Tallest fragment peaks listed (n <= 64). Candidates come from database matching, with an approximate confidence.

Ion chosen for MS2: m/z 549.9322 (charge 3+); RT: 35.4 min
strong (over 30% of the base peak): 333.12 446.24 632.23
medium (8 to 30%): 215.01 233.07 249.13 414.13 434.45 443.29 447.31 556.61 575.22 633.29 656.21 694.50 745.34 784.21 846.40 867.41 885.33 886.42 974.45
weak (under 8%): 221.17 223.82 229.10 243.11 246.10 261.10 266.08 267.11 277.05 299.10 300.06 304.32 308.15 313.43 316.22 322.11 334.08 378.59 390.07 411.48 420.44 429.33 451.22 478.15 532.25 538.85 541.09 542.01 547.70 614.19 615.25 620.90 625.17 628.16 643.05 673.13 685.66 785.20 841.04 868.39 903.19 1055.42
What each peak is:
229.10  y_2-NH3
233.07  a_2
243.11  b_2-H2O
246.10  y_2
261.10  b_2
333.12  y_3
390.07  b_3-H2O
414.13  y_11+++
443.29  b_7-H2O++
446.24  y_4
447.31  y_4 iso1
556.61  y_10++
575.22  y_5
620.90  y_11++
632.23  y_6
633.29  y_6 iso1
656.21  b_5-H2O
694.50  y_12++
745.34  y_7
784.21  b_6-H2O
846.40  y_8
885.33  b_7-H2O
886.42  b_7-H2O iso1
974.45  y_9
1055.42  b_9-H2O
Best hit: EMFEHQTLGELSAR
Certainty: 99%
Alternative assignments: none
PTMs: none
Elemental formula: C70H110N20O24S
Monoisotopic mass: 1646.7723 Da
Mass error: +1.5 ppm
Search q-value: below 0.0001
From protein: Plipastatin synthase subunit B (ppsB, P39846)
Protein positions: 2062-2075
Observed mass: 1646.775 Da

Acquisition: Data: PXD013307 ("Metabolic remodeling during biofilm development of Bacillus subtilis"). Organism: Bacillus subtilis subsp. subtilis NCIB 3610 = ATCC 6051 = DSM 10. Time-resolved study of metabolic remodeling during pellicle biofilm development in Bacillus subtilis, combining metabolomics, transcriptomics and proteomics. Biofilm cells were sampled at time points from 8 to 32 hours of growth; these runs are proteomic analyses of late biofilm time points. Cleaved with trypsin. Fragmentation was done with HCD. Expect fragment mass errors of up to 0.5 m/z.